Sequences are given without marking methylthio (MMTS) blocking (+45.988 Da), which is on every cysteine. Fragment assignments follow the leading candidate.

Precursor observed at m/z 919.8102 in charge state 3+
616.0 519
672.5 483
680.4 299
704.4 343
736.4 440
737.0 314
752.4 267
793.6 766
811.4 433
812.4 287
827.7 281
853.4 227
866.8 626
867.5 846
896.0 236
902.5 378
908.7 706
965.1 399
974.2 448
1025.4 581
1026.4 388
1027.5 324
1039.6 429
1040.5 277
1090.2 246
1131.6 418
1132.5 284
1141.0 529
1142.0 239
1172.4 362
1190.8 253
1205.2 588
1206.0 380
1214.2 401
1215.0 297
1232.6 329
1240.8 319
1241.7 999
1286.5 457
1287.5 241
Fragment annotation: 680.4: y6; 811.4: y7; 1025.4: y9; 1172.4: y10; 1286.5: y11; 1190.8: y20^2; 827.7: y21^3; 704.4: b6; 616.0: b10^2; 672.5: b11^2; 736.4: b12^2; 793.6: b13^2; 866.8: b14^2; 974.2: b16^2; 1039.6: b17^2; 1090.2: b18^2; 1214.2: b20^2; 1141.0: y19^2 or b19^2; 812.4: y7 M+1; 1026.4: y9 M+1; 1287.5: y11 M+1
Sequence: YITVARPHYEIQNFTLMTTFPSK
Estimated confidence: 99%
Close rivals: nothing close
Modified residues: none
Formula: C128H193N31O35S
Theoretical neutral mass: 2756.3996 Da
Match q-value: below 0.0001
Protein match: Uncharacterized protein (BEMITA_LOCUS12405, A0A9P0F686)
Organism: Bemisia tabaci
Order taken from the database: Y1-I2, V4-R6, P7-E10, T15-L16, T19-F20, P21-K23

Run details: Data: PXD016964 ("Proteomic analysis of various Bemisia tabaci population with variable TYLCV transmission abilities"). The biological material was derived from Bemisia tabaci. Sample conditions: material: whole adult insects; medium: cotton seedlings. Cleaved with trypsin. MS/MS acquired on LTQ Orbitrap Velos. The fragment scans are low resolution (about ±0.5 m/z).